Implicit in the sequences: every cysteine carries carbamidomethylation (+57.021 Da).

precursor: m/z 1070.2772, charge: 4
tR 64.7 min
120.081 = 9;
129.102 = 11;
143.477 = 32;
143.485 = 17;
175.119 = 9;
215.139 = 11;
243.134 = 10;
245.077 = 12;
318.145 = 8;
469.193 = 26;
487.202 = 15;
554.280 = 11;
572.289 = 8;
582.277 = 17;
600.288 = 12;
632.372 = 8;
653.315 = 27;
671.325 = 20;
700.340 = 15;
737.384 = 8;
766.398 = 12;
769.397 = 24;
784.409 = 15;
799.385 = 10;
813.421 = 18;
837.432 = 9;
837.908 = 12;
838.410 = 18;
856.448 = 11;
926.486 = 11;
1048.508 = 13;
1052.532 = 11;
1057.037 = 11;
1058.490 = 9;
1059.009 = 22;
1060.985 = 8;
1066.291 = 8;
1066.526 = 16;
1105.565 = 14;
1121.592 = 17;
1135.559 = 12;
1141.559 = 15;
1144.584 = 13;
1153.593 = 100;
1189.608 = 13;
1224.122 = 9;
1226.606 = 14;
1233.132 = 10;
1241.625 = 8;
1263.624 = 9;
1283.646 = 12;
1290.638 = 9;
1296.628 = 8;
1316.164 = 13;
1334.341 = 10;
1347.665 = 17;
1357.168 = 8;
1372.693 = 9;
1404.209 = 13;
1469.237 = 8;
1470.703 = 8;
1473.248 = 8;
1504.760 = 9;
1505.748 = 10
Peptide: ELEDIALAADEVAELMTSAPPPQLVGPSAEM(ox)REEIQNIGK, less likely, 35%
Neutral mass: 4277.080 Da
Annotated peaks:
837.908  y15^2+
1153.593  y21^2+
769.397  y21^3+
243.134  b2 +EL
487.202  b4 +ED
600.288  b5 +I
671.325  b6 +A
784.409  b7 +L
926.486  b9 +AA
129.102  y1-H2O
1121.592  y21-CH4SO^2+
1144.584  y21-H2O^2+
1224.122  y23-NH3^2+
469.193  b4-H2O
582.277  b5-H2O
653.315  b6-H2O
766.398  b7-H2O
837.432  b8-H2O
215.139  a2
572.289  a5
632.372  internal-PPPQLV
838.410  y15^2+ M+1

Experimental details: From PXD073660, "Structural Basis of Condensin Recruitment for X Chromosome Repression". The analysed material came from Caenorhabditis elegans. Experimental condition: treatment: BS3 cross-linking; dose: 0.5 mM BS3; extract: in-gel trypsin digest of cross-linked bands. The proteins were cleaved with trypsin. Mass spectrometer used: Orbitrap Ascend.